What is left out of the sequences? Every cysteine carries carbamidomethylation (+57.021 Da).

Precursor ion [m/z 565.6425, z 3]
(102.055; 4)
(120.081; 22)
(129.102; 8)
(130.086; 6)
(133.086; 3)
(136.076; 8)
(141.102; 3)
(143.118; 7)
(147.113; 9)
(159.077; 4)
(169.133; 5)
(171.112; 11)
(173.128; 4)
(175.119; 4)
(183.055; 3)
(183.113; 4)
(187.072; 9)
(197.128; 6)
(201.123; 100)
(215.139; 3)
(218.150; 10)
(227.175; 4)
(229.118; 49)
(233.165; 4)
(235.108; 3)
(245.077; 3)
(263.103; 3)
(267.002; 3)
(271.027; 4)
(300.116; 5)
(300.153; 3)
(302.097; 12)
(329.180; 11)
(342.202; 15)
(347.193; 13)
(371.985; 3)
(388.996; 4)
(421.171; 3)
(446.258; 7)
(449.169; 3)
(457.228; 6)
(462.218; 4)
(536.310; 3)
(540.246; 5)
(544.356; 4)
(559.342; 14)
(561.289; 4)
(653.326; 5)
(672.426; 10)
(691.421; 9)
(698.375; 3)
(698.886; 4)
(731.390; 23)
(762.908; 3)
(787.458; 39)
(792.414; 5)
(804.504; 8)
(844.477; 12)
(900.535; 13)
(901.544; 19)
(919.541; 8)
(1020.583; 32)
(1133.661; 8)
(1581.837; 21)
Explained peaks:
147.113	y1
544.356	y4
691.421	y5
804.504	y6
919.541	y7
1020.583	y8
1133.661	y9
698.375	y11^2+
762.908	y12^2+
1581.837	y13
171.112	b2
300.153	b3
129.102	y1-18
130.086	y1-17
143.118	a2
302.097	int. GED
449.169	int. GEDF
102.055	immonium E
120.081	immonium F
Peptide matches:
* IGEDFLTDLFQLRK - confident
Mods: none; Theoretical neutral mass: 1693.9039 Da; Error: +1.0 ppm; Matched intensity: 28%; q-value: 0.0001; Source protein: Alpha-1,4 glucan phosphorylase (pygb, A4IG19); Location: 508-521; Protein's organism: Danio rerio; Precursor neutral mass: 1693.906 Da; Stretches of unproven order: D4-F5, Q11-R13

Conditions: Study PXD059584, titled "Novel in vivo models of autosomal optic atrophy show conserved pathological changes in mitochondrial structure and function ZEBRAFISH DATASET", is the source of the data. Organism: Danio rerio. Experimental condition: material: larval heads. The protease here was trypsin. For these measurements the instrument was Q Exactive. The software merged each recognised isotope cluster into one peak at charge 1.